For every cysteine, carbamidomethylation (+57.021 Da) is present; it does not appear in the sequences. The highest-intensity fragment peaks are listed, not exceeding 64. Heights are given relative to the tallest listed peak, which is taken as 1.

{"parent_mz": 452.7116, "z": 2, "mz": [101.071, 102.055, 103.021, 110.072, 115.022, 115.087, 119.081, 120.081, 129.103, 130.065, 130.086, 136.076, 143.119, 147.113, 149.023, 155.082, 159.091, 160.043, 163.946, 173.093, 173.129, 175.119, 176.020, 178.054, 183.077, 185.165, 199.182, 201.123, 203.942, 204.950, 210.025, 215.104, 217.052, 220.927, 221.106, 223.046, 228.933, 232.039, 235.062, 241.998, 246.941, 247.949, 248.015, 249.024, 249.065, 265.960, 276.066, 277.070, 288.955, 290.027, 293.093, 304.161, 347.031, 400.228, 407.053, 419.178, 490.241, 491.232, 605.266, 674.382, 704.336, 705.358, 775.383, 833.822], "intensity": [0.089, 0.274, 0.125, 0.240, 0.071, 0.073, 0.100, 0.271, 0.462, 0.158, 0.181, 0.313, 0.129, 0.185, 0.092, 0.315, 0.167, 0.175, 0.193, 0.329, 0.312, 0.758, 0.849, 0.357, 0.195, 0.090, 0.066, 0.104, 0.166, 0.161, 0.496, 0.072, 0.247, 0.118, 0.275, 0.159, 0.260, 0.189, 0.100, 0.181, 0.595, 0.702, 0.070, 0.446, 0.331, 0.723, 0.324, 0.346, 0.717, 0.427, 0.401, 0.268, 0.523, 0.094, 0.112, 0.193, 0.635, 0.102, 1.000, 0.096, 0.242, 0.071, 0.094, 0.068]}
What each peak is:
175.119  y1
304.161  y2
490.241  y3
605.266  y4
704.336  y5
775.383  y6
183.077  b2-18
102.055  a1
173.093  a2
159.091  imm(W)
Putative peptide: EAVDWER
How sure: 99%
Modified residues: none
Molecular formula: C39H57N11O14
Intensity explained: 22%
Cleavages seen: 6 of 6
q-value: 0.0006
Order not fixed by the main ion series: none

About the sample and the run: The proteins had been digested by trypsin. Mass spectrometer used: Orbitrap Fusion. Where isotope peaks gave a fragment's charge, it was converted to its singly charged m/z.